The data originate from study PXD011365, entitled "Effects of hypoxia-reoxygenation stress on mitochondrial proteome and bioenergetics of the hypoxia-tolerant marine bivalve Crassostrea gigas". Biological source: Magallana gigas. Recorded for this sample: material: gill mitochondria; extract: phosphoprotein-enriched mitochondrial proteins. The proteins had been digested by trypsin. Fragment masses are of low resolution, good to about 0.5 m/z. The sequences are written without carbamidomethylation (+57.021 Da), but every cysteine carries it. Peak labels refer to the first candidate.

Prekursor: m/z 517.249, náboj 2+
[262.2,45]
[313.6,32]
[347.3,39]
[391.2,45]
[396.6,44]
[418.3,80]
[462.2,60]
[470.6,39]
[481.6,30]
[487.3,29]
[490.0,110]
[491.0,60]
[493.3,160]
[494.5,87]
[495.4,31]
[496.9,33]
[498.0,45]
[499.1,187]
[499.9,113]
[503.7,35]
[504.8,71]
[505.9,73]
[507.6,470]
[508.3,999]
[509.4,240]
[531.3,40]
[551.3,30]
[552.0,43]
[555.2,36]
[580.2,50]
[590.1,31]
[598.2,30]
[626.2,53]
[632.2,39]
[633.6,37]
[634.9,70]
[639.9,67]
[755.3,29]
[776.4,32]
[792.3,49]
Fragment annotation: 262.2 -> y2, 391.2 -> y3, 462.2 -> y4, 508.3 -> prec-H2O++, 555.2 -> b5-NH3, 626.2 -> b6-NH3, 755.3 -> b7-NH3, 792.3 -> y7
Call: QLSDQAESR
Chance of being right: 0.99
Chemical formula: C40H68N14O18; Residues whose order the peaks leave open: Q1-L2, S3-Q5, S8-R9